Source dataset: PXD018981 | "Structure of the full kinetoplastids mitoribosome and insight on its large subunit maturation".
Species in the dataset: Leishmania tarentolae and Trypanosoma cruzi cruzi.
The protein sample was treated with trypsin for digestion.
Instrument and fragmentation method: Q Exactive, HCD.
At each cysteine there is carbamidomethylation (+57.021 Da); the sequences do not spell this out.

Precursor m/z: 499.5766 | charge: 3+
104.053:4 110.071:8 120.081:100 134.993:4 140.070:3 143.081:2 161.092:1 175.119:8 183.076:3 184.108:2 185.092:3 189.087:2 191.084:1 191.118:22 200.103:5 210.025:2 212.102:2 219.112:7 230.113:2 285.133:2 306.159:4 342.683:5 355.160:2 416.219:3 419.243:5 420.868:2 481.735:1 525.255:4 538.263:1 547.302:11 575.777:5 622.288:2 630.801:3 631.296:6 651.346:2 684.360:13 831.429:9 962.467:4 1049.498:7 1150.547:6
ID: FAQTSMFHQLMR (confidence 99%)
Elemental formula: C66H101N19O17S2; Monoisotopic mass: 1495.7064 Da; Precursor error: +1.0 ppm; Species: Leishmania tarentolae; Residues whose order the peaks leave open: F1-A2
Peak identities:
104.053,immonium M
110.071,immonium H
120.081,immonium F
161.092,int TS-CO
175.119,y1
189.087,int TS
191.118,a2
200.103,int AQ
212.102,int QT-H2O
219.112,b2
230.113,int QT
285.133,int FH
306.159,y2
342.683,y5++
416.219,y6++
419.243,y3
481.735,y7++
525.255,y8++
547.302,y4
575.777,y9++
630.801,y10-H2O++
631.296,y10-NH3++
684.360,y5
831.429,y6
962.467,y7
1049.498,y8
1150.547,y9